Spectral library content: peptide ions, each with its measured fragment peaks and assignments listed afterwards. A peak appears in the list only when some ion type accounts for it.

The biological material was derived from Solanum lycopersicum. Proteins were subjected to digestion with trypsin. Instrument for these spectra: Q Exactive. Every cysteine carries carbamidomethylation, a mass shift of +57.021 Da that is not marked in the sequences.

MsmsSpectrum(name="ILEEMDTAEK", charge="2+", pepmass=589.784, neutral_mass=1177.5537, msms=[(129.102,61,"y1-H2O"),(130.086,12,"y1-NH3"),(147.113,45,"y1"),(199.180,100,"a2"),(201.087,14,"int(AE)"),(215.140,11,"int(LE-CO)"),(227.176,11,"b2"),(243.135,15,"int(LE)"),(258.145,12,"y2-H2O"),(276.156,34,"y2"),(347.193,13,"y3"),(448.241,14,"y4"),(694.308,33,"y6"),(823.351,49,"y7"),(934.383,27,"y8-H2O"),(952.394,75,"y8"),(1065.483,44,"y9")])
Chance of being right: 99%

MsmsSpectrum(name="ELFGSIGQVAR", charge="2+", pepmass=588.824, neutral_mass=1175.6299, msms=[(120.081,100,"imm F"),(158.092,4,"y1-NH3"),(173.129,29,"int(SI-CO)"),(175.119,44,"y1"),(183.113,3,"int(SI-H2O)"),(186.087,4,"int(GQ)"),(201.125,14,"int(SI)"),(205.097,8,"int(FG)"),(215.139,77,"a2"),(225.124,7,"b2-H2O"),(228.134,3,"int(QV)"),(240.134,3,"int(GSI-H2O)"),(243.133,21,"b2"),(246.157,8,"y2"),(258.147,4,"int(GSI)"),(345.224,7,"y3"),(372.192,9,"b3-H2O"),(530.305,69,"y5"),(643.391,27,"y6"),(730.421,26,"y7"),(769.429,8,"y8-H2O"),(787.443,79,"y8"),(934.513,65,"y9")])
Chance of being right: 99%